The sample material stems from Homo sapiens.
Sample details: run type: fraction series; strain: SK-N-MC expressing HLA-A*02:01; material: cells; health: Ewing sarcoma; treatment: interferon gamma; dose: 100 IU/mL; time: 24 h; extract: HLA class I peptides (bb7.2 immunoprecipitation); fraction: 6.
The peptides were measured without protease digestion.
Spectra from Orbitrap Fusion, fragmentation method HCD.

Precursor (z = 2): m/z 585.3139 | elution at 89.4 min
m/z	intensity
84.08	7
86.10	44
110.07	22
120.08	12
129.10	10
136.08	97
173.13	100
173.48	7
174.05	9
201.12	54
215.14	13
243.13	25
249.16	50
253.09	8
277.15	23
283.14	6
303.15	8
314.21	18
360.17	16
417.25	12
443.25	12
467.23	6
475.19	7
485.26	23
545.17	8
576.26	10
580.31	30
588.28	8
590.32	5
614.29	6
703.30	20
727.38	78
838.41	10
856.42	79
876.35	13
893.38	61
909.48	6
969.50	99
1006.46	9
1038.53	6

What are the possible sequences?
SILEFYREL
Confidence: 99%

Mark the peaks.
417.25 (y3+), 580.31 (y4+), 727.38 (y5+), 856.42 (y6+), 969.50 (y7+), 485.26 (y7++), 201.12 (b2+), 314.21 (b3+), 443.25 (b4+), 590.32 (b5+), 909.48 (b7+), 1038.53 (b8+), 243.13 (y2-H2O+), 838.41 (y6-H2O+), 173.13 (a2+), 86.10 (imm. L/I), 120.08 (imm. F), 136.08 (imm. Y)